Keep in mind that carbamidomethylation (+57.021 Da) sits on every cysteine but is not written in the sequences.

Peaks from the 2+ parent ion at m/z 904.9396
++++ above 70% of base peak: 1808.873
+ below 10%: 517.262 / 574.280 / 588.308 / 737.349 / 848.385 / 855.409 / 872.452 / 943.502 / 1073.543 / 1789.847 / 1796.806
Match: VPTEFYEANGIAVNER
Confidence: probable, 90%
PTMs: none | Molecular formula: C80H121N21O27 | Monoisotopic mass: 1807.8741 Da | Matched intensity: 92% | Backbone bonds with an ion: 6 of 15
Peak annotations: b5 574.28, y5 588.31, b6 737.35, b7-H2O 848.39, y15²⁺ 855.41, y8 872.45, y9 943.50, parent 1808.87

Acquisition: The protease used was trypsin.